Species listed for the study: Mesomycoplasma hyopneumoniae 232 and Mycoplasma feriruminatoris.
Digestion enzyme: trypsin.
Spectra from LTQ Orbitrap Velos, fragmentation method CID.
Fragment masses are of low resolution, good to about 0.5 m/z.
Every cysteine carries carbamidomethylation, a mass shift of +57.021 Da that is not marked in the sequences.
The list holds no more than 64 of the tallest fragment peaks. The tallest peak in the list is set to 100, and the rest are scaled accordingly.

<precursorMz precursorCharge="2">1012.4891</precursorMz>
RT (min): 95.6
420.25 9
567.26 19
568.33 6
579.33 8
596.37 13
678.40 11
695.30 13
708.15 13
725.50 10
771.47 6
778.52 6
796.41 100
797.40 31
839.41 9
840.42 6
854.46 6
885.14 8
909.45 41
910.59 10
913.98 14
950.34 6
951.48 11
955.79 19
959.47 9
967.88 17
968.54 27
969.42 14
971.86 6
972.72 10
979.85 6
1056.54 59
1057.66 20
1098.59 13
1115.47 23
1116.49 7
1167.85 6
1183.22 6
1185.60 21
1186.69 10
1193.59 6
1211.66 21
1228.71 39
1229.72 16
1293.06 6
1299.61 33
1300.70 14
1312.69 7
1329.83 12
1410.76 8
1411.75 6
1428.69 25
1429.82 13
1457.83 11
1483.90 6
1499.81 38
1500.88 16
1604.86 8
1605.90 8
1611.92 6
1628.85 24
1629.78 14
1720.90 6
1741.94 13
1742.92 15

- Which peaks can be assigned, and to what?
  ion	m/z
y4	420.25
y5	567.26
y6	695.30
y7	796.41
y8	909.45
y9	1056.54
y10	1185.60
y11	1299.61
y12	1428.69
y13	1499.81
y14	1628.85
y15	1741.94
y17++	955.79
b6	596.37
b7	725.50
b8	839.41
b9	968.54
b10	1115.47
b11	1228.71
b13	1457.83
b14	1604.86
y6-NH3	678.40
y7-H2O	778.52
y12-H2O	1410.76
b6-NH3	579.33
b9-H2O	950.34
b9-NH3	951.48
b10-NH3	1098.59
b11-NH3	1211.66
b12-NH3	1312.69
y7 isotope	797.40
b8 isotope	840.42
y8 isotope	910.59
b9 isotope	969.42
y9 isotope	1057.66
b10 isotope	1116.49
y10 isotope	1186.69
b11 isotope	1229.72
y11 isotope	1300.70
y12 isotope	1429.82
y13 isotope	1500.88
b14 isotope	1605.90
y14 isotope	1629.78
y15 isotope	1742.92

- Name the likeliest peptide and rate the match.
  NPALEAENEFITQFDASK (confidence 0.99)

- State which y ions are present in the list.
  y4, y5, y6, y7, y8, y9, y10, y11, y12, y13, y14, y15 and y17.

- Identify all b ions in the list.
  b6, b7, b8, b9, b10, b11, b13 and b14.

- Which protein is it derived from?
  PDxFFG protein (mhp165, Q601N7, Mesomycoplasma hyopneumoniae), residues 493 to 510.

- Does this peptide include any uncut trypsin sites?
  None were missed.